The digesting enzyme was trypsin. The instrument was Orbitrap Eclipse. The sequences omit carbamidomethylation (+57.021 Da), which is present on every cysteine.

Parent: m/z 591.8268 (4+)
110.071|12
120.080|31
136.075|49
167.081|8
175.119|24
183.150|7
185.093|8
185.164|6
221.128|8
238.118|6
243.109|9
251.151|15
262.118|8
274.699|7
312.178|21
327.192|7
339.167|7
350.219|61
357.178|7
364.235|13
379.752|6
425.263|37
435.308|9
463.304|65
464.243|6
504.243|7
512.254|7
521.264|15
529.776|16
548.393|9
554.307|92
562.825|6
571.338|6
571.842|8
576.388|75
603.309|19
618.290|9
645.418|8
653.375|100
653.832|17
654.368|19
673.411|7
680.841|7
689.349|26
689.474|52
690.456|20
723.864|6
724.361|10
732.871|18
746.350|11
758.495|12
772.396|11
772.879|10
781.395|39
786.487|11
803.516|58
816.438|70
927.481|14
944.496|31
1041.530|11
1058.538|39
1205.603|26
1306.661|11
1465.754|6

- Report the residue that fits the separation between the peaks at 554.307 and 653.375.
  That is a gap of 99.068, so it matches valine (V) (residue mass 99.068).

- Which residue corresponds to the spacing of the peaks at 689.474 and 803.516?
  Observed difference: 114.042. Matching residue: asparagine (N). Residue mass: 114.043.

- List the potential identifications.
  LVHILLNPSATFNQYVELHR, confident, 99%

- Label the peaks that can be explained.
  110.071 → H immonium
120.080 → F immonium
136.075 → Y immonium
167.081 → int PS-H2O
175.119 → y1
185.093 → int PS
185.164 → a2
243.109 → int NQ
251.151 → int HI
262.118 → int FN
312.178 → y2
327.192 → y5++
350.219 → b3
357.178 → int PSAT
364.235 → int HIL
425.263 → y3
435.308 → a4
463.304 → b4
464.243 → y7-NH3++
521.264 → y13+++
529.776 → y8++
548.393 → a5
554.307 → y4
571.338 → b11-H2O++
571.842 → b11-H2O++ isotope
576.388 → b5
603.309 → y9++
618.290 → int PSATFN
653.375 → y5
653.832 → y10++
680.841 → y11-NH3++
689.349 → y11++
689.474 → b6
723.864 → y12-H2O++
724.361 → y12-H2O++ isotope
732.871 → y12++
772.879 → y13-NH3++
781.395 → y13++
786.487 → b7-NH3
803.516 → b7
816.438 → y6
944.496 → y7
1058.538 → y8
1205.603 → y9
1306.661 → y10